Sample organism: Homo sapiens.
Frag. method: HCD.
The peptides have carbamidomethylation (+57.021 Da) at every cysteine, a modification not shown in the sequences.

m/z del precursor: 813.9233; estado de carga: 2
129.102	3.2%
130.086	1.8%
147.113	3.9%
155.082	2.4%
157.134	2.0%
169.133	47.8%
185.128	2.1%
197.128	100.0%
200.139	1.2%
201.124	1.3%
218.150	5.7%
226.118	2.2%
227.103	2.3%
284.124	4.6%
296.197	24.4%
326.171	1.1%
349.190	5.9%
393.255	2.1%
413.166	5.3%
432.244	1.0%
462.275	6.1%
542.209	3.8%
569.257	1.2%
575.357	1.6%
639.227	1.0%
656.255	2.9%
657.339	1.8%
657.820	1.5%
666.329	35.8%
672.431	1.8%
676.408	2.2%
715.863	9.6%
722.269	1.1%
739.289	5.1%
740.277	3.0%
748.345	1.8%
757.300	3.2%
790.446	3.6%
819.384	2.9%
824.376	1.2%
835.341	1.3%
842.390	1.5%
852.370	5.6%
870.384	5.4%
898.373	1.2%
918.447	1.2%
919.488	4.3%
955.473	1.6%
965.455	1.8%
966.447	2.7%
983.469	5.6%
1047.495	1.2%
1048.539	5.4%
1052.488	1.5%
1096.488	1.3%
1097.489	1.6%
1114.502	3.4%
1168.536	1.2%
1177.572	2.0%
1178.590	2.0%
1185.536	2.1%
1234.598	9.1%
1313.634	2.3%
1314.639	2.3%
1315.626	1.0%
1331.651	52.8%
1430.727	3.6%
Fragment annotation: 147.113 -> y1; 218.150 -> y2; 349.190 -> y3; 462.275 -> y4; 575.357 -> y5; 676.408 -> y6; 790.446 -> y7; 919.488 -> y8; 1048.539 -> y9; 1177.572 -> y10; 1234.598 -> y11; 1331.651 -> y12; 666.329 -> y12²⁺; 1430.727 -> y13; 715.863 -> y13²⁺; 197.128 -> b2; 296.197 -> b3; 1052.488 -> b10; 129.102 -> y1-H2O; 130.086 -> y1-NH3; 200.139 -> y2-H2O; 201.124 -> y2-NH3; 1313.634 -> y12-H2O; 657.820 -> y12-NH3²⁺; 819.384 -> b8-H2O; 169.133 -> a2; 155.082 -> int. PG; 284.124 -> int. PGE; 413.166 -> int. PGEE; 542.209 -> int. PGEEE; 656.255 -> int. PGEEEN; 1314.639 -> y12-H2O iso1
Candidate peptides:
#1 PVVPGEEENTILMAK | 99%
Molecular formula: C71H119N17O24S
Theoretical neutral mass: 1625.8335 Da
Error: -0.9 ppm
Matched intensity: 83%
Protein match: Interferon-inducible GTPase 5 (IRGC, Q6NXR0)
Protein's organism: Homo sapiens
Observed mass: 1625.832 Da